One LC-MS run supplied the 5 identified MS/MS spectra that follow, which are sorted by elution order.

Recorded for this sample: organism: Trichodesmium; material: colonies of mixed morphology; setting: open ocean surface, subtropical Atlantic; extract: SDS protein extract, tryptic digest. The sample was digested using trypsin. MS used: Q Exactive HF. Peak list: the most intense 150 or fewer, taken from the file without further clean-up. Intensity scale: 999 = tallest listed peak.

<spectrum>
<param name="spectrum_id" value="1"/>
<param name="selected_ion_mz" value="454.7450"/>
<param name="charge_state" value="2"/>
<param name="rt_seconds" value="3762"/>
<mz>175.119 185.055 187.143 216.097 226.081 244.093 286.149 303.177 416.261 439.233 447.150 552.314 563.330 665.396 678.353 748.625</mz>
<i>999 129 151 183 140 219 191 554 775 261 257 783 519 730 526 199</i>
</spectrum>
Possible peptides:
#1 NEIIYTR (95%)
Molecular formula: C40H65N11O13 | Calculated monoisotopic mass: 907.4763 Da | Intensity explained: 50% | Measured neutral mass: 907.475 Da | Order not fixed by the main ion series: N1-E2, Y5-T6
Fragment matches: 175.12 = y1; 216.10 = a2; 226.08 = b2-H2O; 244.09 = b2; 439.23 = y3; 552.31 = y4; 665.40 = y5

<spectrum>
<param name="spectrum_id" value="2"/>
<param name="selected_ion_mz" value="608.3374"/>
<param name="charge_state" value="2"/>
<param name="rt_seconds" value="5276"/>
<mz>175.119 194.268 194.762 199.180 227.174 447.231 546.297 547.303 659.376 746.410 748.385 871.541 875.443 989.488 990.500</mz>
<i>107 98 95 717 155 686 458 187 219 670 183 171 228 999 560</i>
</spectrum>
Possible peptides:
#1 ILNESLVGSQR (99%)
Molecular formula: C51H90N16O18 | Calculated monoisotopic mass: 1214.6619 Da | Intensity explained: 90% | Measured neutral mass: 1214.660 Da | Order not fixed by the main ion series: G8-Q10
Fragment matches: 175.12 = y1; 199.18 = a2; 227.17 = b2; 447.23 = y4; 546.30 = y5; 547.30 = y5+i; 659.38 = y6; 746.41 = y7; 875.44 = y8; 989.49 = y9; 990.50 = y9+i

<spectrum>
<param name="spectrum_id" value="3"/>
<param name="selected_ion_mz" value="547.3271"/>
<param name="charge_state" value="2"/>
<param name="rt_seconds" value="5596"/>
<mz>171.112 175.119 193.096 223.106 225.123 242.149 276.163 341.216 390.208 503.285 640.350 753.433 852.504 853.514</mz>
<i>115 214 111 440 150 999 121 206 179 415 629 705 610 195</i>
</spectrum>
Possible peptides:
#1 LQVLHLAGSR (99%)
Molecular formula: C48H84N16O13 | Calculated monoisotopic mass: 1092.6404 Da | Intensity explained: 76% | Measured neutral mass: 1092.640 Da | Order not fixed by the main ion series: L1-Q2, H5-L6, A7-S9
Fragment matches: 175.12 = y1; 225.12 = b2-NH3; 242.15 = b2; 341.22 = b3; 390.21 = y4; 640.35 = y6; 753.43 = y7; 852.50 = y8; 853.51 = y8+i

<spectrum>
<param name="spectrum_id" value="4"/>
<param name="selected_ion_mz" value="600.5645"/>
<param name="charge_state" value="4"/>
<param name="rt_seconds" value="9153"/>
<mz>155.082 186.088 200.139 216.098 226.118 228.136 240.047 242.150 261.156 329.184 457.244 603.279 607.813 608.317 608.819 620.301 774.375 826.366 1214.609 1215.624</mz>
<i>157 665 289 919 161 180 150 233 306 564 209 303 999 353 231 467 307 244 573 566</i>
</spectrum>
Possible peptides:
#1 TNLQYPGLANIPSHLEFDKNK (90%)
Molecular formula: C108H167N29O33 | Calculated monoisotopic mass: 2398.2281 Da | Intensity explained: 86% | Measured neutral mass: 2398.229 Da | Order not fixed by the main ion series: T1-N2, P6-G7, L8-I11, P12-K19, N20-K21
Fragment matches: 155.08 = internal PG; 186.09 = internal AN; 200.14 = internal NL-CO; 216.10 = b2; 228.14 = internal NL; 242.15 = internal LQ; 261.16 = y2; 329.18 = b3; 457.24 = b4; 603.28 = b5-NH3; 607.81 = y10^2; 608.32 = y10^2+i; 608.82 = y10^2+2i; 620.30 = b5; 774.38 = b7; 1214.61 = y10

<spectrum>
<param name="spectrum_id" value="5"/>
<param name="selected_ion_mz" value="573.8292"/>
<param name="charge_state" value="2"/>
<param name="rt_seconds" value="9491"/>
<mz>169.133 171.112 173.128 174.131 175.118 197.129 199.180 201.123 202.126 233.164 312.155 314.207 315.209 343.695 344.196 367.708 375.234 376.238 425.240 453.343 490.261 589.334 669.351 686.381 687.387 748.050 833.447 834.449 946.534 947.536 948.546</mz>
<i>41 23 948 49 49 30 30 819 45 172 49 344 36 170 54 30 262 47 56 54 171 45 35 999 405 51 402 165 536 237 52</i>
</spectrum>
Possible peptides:
#1 TVLFPVDLSR (99%)
Molecular formula: C53H87N13O15 | Calculated monoisotopic mass: 1145.6445 Da | Intensity explained: 94% | Measured neutral mass: 1145.644 Da | Order not fixed by the main ion series: T1-V2, L8-S9
Fragment matches: 169.13 = internal PV-CO; 173.13 = a2; 174.13 = a2+i; 175.12 = y1; 197.13 = internal PV; 201.12 = b2; 202.13 = b2+i; 312.16 = internal PVD; 314.21 = b3; 315.21 = b3+i; 343.70 = y6^2; 344.20 = internal FPV; 375.23 = y3; 376.24 = y3+i; 425.24 = internal PVDL; 490.26 = y4; 589.33 = y5; 669.35 = y6-NH3; 686.38 = y6; 687.39 = y6+i; 833.45 = y7; 834.45 = y7+i; 946.53 = y8; 947.54 = y8+i; 948.55 = y8+2i